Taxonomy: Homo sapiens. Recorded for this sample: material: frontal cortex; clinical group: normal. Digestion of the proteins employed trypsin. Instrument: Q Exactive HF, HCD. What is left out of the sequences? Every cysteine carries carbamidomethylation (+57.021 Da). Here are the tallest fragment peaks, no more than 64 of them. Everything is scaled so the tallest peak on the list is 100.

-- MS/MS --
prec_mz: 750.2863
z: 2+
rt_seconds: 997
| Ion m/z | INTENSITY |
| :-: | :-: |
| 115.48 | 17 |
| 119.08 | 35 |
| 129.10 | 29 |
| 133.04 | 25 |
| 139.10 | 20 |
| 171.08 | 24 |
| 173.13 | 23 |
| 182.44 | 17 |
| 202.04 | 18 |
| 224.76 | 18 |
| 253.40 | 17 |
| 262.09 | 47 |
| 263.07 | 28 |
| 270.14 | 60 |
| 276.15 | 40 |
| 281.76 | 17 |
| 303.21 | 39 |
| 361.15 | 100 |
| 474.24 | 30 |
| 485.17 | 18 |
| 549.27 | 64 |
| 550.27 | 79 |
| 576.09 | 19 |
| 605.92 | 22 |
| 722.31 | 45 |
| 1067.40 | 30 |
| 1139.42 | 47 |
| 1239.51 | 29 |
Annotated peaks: 129.10: y1-H2O, 133.04: Imm-C(cam), 263.07: b2, 276.15: y2
Likeliest peptide: DM(+15.99)ASCDINGEDEK
P(correct): 60%
Close rivals: other [40%]
Measured neutral mass: 1498.558 Da